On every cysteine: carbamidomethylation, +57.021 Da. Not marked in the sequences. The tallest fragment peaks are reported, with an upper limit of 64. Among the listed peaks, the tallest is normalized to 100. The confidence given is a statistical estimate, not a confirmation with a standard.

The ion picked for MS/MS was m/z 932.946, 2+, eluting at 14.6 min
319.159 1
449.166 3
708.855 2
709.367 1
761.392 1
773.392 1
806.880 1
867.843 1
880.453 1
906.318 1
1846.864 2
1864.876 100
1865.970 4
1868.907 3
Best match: FDADIVVEKDGEEVDGK
Chance of being right: 60%
Ions assigned: y3 319.159; b4 449.166; y13++ 708.855; prec 1864.876

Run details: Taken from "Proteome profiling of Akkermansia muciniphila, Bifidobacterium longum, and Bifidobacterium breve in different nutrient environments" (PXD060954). The sample comes from Akkermansia muciniphila ATCC BAA-835. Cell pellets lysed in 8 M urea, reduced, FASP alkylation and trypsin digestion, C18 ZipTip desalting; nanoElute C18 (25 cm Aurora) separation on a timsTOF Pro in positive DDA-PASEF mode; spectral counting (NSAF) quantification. The sample: strain: ATCC BAA-835; treatment: monoculture; medium: BHI base medium; material: cell pellet; time: 24 h. Peptides were generated by digestion with trypsin. The mass spectrometer was timsTOF Pro.